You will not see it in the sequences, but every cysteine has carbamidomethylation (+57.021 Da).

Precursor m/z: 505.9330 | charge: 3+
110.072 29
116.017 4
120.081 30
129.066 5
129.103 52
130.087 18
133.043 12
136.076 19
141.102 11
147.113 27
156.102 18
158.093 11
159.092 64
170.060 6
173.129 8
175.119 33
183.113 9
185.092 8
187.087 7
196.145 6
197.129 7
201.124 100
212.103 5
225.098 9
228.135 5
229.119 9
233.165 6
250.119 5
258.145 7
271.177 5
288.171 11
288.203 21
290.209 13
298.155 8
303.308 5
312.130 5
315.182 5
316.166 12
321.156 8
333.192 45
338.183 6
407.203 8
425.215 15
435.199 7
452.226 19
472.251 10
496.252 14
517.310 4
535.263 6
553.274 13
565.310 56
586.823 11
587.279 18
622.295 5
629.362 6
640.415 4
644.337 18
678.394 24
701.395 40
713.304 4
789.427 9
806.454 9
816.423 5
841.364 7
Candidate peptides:
1. DIDSLRDPSTQLR (prob. 99%)
PTMs: none | Chemical formula: C62H106N20O24 | Calculated monoisotopic mass: 1514.7689 Da | Share of listed intensity explained: 27% | From protein: Cation-independent mannose-6-phosphate receptor (Igf2r, Q07113) | Precursor neutral mass: 1514.777 Da | Residues whose order the peaks leave open: D1-I2, S4-R6, P8-S9, T10-Q11
Fragment ions: 175.12 y1 | 288.20 y2 | 517.31 y4 | 701.40 y6 | 816.42 y7 | 586.82 y10++ | 644.34 y11++ | 229.12 b2 | 158.09 y1-NH3 | 271.18 y2-NH3 | 201.12 a2 | 472.25 int(DSLR)
Looks chimeric with: HSSLAGCQIINYR (3+, m/z 506.92): 225.10 b2 | 312.13 b3 | 338.18 y2 | 425.22 b4 | 452.23 y3 | 496.25 b5 | 553.27 b6 | 565.31 y4 | 678.39 y5 | 713.30 b7 | 806.45 y6 | 841.36 b8

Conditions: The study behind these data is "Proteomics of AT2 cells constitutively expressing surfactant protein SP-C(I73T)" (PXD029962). The origin of the sample is Mus musculus. Sample details: strain: C57BL/6J; material: isolated lung alveolar type 2 cells; genotype: wild type (WT/CreERT). For digestion, trypsin was used. Spectra were acquired by HCD fragmentation; the instrument was Q Exactive HF.